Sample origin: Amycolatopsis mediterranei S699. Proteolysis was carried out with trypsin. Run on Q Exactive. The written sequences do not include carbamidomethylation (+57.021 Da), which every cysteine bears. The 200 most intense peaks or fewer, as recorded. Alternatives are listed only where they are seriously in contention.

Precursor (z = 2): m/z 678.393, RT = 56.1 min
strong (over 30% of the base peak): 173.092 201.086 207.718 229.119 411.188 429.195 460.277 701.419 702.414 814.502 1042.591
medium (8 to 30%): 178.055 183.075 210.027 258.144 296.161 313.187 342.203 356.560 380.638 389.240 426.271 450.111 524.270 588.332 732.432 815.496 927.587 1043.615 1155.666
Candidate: EALDLILQAIEK - 99%
Modified residues: none
Bonds covered: 7 of 11
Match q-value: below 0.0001
Source protein: Enolase (eno, A0A9R0UDF2)
Ion assignments: 389.24 = y3 +IEK; 460.28 = y4 +A; 588.33 = y5 +Q; 701.42 = y6 +L; 814.50 = y7 +I; 927.59 = y8 +L; 201.09 = b2 +EA; 429.20 = b4 +LD; 258.14 = y2-H2O; 342.20 = y6-H2O++; 183.08 = b2-H2O; 296.16 = b3-H2O; 411.19 = b4-H2O; 524.27 = b5-H2O; 173.09 = a2; 229.12 = internal-LD; 313.19 = internal-LQA; 426.27 = internal-ILQA